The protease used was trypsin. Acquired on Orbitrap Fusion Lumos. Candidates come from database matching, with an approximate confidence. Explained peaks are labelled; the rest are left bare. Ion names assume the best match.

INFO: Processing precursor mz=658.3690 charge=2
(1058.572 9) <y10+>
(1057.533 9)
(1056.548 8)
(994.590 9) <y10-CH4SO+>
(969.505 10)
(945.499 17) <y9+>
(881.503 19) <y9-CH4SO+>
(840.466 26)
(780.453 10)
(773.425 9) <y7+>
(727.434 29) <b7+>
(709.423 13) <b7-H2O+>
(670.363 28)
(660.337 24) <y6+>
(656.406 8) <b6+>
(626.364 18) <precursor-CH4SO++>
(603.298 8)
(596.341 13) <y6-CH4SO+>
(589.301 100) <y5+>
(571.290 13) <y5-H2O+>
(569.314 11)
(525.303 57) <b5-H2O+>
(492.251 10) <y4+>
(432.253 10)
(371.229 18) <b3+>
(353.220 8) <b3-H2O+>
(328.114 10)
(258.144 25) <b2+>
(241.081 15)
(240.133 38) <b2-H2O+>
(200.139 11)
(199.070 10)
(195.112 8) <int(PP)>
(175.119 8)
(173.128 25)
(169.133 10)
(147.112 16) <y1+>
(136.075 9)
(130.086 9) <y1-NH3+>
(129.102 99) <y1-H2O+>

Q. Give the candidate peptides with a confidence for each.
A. KEITALAPPTM(+15.99)K - 0.95